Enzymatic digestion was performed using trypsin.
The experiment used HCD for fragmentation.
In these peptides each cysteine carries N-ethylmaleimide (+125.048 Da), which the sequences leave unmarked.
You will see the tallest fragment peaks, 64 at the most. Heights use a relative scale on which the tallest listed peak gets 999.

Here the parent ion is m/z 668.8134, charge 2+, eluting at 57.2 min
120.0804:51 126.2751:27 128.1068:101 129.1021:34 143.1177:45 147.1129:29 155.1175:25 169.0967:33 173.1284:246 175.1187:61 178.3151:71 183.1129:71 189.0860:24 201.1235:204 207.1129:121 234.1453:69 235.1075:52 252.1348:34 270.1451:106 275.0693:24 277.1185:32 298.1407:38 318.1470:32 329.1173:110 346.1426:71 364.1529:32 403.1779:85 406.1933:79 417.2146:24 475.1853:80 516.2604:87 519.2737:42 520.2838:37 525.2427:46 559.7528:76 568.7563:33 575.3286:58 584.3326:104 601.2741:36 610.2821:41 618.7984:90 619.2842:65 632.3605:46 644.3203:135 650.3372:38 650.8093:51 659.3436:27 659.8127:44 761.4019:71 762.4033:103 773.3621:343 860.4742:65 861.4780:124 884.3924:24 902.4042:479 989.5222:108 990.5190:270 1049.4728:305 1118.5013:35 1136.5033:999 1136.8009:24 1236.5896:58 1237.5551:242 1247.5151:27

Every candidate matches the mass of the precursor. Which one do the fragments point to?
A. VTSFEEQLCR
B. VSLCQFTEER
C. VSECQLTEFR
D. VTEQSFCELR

Option A.

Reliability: 99%
Peaks accounted for:
m/z 175.1187: y1
m/z 403.1779: y2
m/z 516.2604: y3
m/z 644.3203: y4
m/z 773.3621: y5
m/z 902.4042: y6
m/z 1049.4728: y7
m/z 525.2427: y7²⁺
m/z 1136.5033: y8
m/z 568.7563: y8²⁺
m/z 1237.5551: y9
m/z 619.2842: y9²⁺
m/z 201.1235: b2
m/z 884.3924: y6-H2O
m/z 1118.5013: y8-H2O
m/z 559.7528: y8-H2O²⁺
m/z 610.2821: y9-H2O²⁺
m/z 183.1129: b2-H2O
m/z 270.1451: b3-H2O
m/z 417.2146: b4-H2O
m/z 173.1284: a2
m/z 659.8127: prec-H2O²⁺
m/z 189.0860: internal TS
m/z 207.1129: internal SF-CO
m/z 235.1075: internal SF
m/z 277.1185: internal FE
m/z 346.1426: internal SFE-H2O
m/z 364.1529: internal SFE
m/z 120.0804: imm F